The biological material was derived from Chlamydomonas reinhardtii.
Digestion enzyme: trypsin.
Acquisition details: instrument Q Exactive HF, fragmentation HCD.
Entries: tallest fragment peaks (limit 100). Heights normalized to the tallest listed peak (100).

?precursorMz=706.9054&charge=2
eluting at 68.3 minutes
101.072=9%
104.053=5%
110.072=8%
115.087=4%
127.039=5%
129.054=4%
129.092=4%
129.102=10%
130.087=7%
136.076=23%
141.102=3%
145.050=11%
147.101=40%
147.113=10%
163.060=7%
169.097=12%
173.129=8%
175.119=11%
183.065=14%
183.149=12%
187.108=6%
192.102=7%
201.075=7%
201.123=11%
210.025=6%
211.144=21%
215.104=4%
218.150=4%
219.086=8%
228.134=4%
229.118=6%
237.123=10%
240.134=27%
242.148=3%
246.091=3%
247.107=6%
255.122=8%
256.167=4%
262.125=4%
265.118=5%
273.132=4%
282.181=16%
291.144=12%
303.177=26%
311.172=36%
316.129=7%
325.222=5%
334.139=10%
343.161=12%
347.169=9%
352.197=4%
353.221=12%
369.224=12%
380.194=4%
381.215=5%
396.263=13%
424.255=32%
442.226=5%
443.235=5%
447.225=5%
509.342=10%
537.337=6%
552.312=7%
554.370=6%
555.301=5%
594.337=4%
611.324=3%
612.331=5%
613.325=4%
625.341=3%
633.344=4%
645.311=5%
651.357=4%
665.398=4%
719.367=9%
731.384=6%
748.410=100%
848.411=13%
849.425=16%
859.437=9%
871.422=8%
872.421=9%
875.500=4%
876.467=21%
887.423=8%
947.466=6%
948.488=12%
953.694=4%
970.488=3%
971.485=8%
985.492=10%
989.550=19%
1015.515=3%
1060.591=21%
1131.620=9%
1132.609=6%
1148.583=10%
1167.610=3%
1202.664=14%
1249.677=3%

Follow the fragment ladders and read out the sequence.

At charge 2+, a precursor m/z of 706.9054 gives a neutral mass of 1411.796 Da.

The y series is read from the C-terminus and starts from water plus a proton (19.018):
y1 175.119: +156.101 = R
y3 369.224: +194.105 = tentatively P + P
y5 594.337: +225.113 = a gap, perhaps P + Q
y6 651.357: +57.020 = G
y7 748.410: +97.053 = P
y8 876.467: +128.057 = Q
y9 989.550: +113.083 = L/I
y10 1060.591: +71.041 = A
y11 1131.620: +71.029 = A
y12 1202.664: +71.044 = A
From: last y ion; to: whole peptide (MH+); difference: 210.14 = a gap, perhaps L/I + P

Beginning at a proton (1.007), read the b ions from the N-terminus:
b2 211.144: +210.137 = a gap, perhaps L/I + P
b3 282.181: +71.037 = A
b4 353.221: +71.040 = A
b5 424.255: +71.034 = A
b6 537.337: +113.082 = L/I
b7 665.398: +128.061 = Q

Putting the steps together: (210.137 Da)AAALQPG(225.113 Da)(194.105 Da)R. This is not a full sequence. L = Leu or Ile.

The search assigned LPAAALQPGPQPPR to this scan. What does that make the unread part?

The gap of 210.137 is LP, calculated 210.137.
The gap of 225.113 is PQ, calculated 225.111.
The gap of 194.105 is PP, calculated 194.106.
Whole peptide: calculated 1411.794 Da, measured 1411.796.

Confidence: 99%
Ions assigned:
101.072: Q immonium
175.119: y1
183.149: a2
211.144: b2
240.134: int(PAA)
256.167: int(AAL)
282.181: b3
311.172: int(PAAA)
325.222: a4
352.197: y3-NH3
353.221: b4
369.224: y3
380.194: int(QPGP)
396.263: a5
424.255: b5
509.342: a6
537.337: b6
552.312: int(PAAALQ)
594.337: y5
651.357: y6
665.398: b7
731.384: y7-NH3
748.410: y7
859.437: y8-NH3
876.467: y8
989.550: y9
1060.591: y10
1131.620: y11
1202.664: y12
Looks chimeric with: DVQVVGAMGPPGGAR (2+), giving b2 215.104, y3 303.177, b3 343.161, b4 442.226, y7 611.324